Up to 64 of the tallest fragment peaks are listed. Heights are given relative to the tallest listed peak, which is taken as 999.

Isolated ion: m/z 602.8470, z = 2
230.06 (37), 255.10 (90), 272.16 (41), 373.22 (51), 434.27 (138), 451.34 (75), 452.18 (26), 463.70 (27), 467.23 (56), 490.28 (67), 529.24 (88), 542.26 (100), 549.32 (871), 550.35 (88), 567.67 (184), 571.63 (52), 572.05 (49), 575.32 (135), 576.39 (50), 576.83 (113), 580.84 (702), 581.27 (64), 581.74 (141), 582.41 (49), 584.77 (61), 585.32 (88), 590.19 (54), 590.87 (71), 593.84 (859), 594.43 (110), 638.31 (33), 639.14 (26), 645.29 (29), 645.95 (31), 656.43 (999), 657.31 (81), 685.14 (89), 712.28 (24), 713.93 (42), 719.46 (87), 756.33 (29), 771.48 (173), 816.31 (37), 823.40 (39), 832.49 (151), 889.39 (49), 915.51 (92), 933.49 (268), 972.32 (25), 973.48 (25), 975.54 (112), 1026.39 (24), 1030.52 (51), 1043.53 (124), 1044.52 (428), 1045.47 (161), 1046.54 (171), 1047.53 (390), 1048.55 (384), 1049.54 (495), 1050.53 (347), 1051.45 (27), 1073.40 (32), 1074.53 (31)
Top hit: [TMTpro]-EDGLLTPR
Confidence in the match: 80%
Other contenders: [TMTpro]-EDGILTPR (confidence 20%)
Assignments (best match): 272.16 y2 +PR | 373.22 y3 +T | 656.43 y6 +GLL | 771.48 y7 +D | 434.27 b1 +[TMTpro]-E | 549.32 b2 +D | 719.46 b4 +GL | 832.49 b5 +L | 933.49 b6 +T | 1030.52 b7 +P | 255.10 y2-17 | 915.51 b6-18 | 593.84 precursor-18^2 | 550.35 b2 isotope | 657.31 y6 isotope

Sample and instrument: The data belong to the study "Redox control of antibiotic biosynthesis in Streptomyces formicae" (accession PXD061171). The biological material was derived from Streptomyces formicae. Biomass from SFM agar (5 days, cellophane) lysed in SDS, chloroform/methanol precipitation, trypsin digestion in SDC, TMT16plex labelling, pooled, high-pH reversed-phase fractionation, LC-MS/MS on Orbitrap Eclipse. Sample details: material: whole-cell biomass; medium: SFM agar; time: 5 days growth. Digestion was done with trypsin. Run on Orbitrap Eclipse, fragmented with CID. Fragment m/z values are accurate only to about 0.5.